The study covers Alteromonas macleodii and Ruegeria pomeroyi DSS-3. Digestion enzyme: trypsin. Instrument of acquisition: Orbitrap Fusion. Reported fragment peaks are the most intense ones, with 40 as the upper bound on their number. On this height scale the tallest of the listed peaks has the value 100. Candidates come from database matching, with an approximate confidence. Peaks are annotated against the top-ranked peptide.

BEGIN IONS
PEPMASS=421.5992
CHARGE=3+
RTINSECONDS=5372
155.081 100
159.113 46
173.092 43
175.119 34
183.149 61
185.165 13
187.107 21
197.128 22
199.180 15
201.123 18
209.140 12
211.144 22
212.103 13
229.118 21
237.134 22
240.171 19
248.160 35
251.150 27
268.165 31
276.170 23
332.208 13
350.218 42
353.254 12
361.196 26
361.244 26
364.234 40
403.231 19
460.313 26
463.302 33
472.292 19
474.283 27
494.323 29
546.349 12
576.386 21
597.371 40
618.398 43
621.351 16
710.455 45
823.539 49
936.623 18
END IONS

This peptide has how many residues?
Residues: 12.

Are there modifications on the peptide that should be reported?
No.

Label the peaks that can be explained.
- y2, 248.160
- y3, 361.244
- y4, 460.313
- y5, 597.371
- y6, 710.455
- y7, 823.539
- y8, 936.623
- b2, 173.092
- b2-H2O, 155.081
- b3-H2O, 212.103
- GPI internal, 268.165
- LHV internal, 350.218
- LLH internal, 364.234
- LLHV internal, 463.302

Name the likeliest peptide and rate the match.
ATGPILLHVLTK - 0.99

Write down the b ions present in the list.
b2.

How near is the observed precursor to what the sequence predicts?
A theoretical m/z of 421.5992 puts the error at 0.0 ppm.

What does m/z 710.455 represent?
The peak at m/z 710.455 comes from y6, that is, the last 6 residues (LHVLTK), charge 1+.